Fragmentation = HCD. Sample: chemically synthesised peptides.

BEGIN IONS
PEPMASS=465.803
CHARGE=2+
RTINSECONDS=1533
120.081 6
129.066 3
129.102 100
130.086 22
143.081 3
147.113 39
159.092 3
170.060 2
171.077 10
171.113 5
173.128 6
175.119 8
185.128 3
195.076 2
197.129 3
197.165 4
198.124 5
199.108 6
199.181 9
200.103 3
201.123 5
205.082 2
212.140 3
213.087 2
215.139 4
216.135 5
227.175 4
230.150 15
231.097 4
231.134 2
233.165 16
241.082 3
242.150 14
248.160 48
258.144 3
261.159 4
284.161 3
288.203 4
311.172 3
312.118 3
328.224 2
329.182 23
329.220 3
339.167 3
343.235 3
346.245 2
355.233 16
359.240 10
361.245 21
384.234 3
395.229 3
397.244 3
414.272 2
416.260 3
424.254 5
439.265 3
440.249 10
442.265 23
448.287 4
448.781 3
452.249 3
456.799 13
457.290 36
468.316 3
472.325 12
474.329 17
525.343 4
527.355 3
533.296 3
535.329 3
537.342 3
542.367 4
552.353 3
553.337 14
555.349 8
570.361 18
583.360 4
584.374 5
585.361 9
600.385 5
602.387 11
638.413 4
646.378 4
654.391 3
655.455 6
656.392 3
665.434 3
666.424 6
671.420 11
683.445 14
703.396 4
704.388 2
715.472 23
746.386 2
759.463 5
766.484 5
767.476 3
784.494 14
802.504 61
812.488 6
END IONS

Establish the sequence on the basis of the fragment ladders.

Charge 2+ and m/z 465.803 put the neutral mass of the precursor at 929.591 Da.

The y series goes from the C-terminus, and its starting value is water plus a proton (19.018):
y1 147.113: +128.095 = K
y2 248.160: +101.047 = T
y3 361.245: +113.085 = L/I
y4 474.329: +113.084 = L/I
y5 602.387: +128.058 = Q
y6 715.472: +113.085 = L/I
y7 802.504: +87.032 = S
Taking the last y ion from MH+ leaves 128.09 = K

Reading the b ions from the N-terminus, with a proton (1.007) as the start:
b2 216.135: +215.128 = perhaps K + S (order unknown)
b3 329.220: +113.085 = L/I
b5 570.361: +241.141 = perhaps L/I + Q (order unknown)
b6 683.445: +113.084 = L/I
b7 784.494: +101.049 = T
Last b ion to whole peptide (MH+, less water): 128.09 = K

Matched to KSLQLLTK, 929.591 Da calc. The mass differences alone cannot distinguish L from I.

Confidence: very high
Matched peaks: 129.102 = y1-H2O; 130.086 = y1-NH3; 147.113 = y1; 173.128 = int(SL-CO); 197.129 = int(LT-H2O); 198.124 = b2-H2O; 199.108 = b2-NH3; 199.181 = int(LL-CO); 201.123 = int(SL); 215.139 = int(LT); 216.135 = b2; 227.175 = int(LL); 230.150 = y2-H2O; 231.134 = y2-NH3; 242.150 = int(LQ); 248.160 = y2; 311.172 = int(SLQ-H2O); 328.224 = int(LLT); 329.182 = int(SLQ); 329.220 = b3; 343.235 = y3-H2O; 355.233 = int(LQL); 361.245 = y3; 384.234 = b7-NH3(2+); 439.265 = b4-H2O; 440.249 = b4-NH3; 442.265 = int(SLQL); 456.799 = parent-H2O(2+); 457.290 = parent-NH3(2+); 468.316 = int(LQLL); 474.329 = y4; 542.367 = a5; 552.353 = b5-H2O; 553.337 = b5-NH3; 570.361 = b5; 584.374 = y5-H2O; 585.361 = y5-NH3; 602.387 = y5; 655.455 = a6; 665.434 = b6-H2O; 666.424 = b6-NH3; 683.445 = b6; 715.472 = y6; 766.484 = b7-H2O; 784.494 = b7; 802.504 = y7
Further peaks fit a co-eluting peptide: EEAQLAIR/2 at m/z 465.26, with 175.119 = y1; 288.203 = y2; 359.240 = y3; 472.325 = y4; 600.385 = y5; 671.420 = y6